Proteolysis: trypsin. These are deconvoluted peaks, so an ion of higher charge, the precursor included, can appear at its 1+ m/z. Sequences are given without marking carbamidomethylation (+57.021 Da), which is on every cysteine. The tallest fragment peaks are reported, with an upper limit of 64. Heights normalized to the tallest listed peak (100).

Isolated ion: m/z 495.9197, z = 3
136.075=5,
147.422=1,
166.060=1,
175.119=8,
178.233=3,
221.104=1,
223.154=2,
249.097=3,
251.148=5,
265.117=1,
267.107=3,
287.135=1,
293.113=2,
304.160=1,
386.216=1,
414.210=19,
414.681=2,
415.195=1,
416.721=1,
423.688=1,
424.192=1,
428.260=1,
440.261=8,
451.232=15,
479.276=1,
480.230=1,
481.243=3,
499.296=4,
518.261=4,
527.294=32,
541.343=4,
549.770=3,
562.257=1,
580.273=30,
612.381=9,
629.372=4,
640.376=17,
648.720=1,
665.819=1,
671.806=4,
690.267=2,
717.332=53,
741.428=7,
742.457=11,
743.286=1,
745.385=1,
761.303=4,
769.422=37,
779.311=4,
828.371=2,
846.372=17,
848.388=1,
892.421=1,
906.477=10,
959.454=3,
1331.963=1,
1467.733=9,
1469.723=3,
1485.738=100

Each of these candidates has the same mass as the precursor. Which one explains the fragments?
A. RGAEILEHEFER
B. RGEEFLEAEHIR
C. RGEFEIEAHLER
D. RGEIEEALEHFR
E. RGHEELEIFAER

Answer: A
Matching b and y ions: 15 for A, 1 for B, 2 for C, 2 for D and 3 for E.

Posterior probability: 99%
Fragment annotation:
175.119  y1
249.097  EH-18 internal
267.107  EH internal
287.135  y2-17
304.160  y2
386.216  a4
414.210  b4
414.681  y6-18^2+
423.688  y6^2+
424.192  y6^2+ M+1
451.232  y3
480.230  y7^2+
499.296  a5
518.261  b9^2+
527.294  b5
562.257  y4-18
580.273  y4
612.381  a6
640.376  b6
717.332  y5
741.428  a7
769.422  b7
828.371  y6-18
846.372  y6
906.477  b8
959.454  y7
1485.738  precursor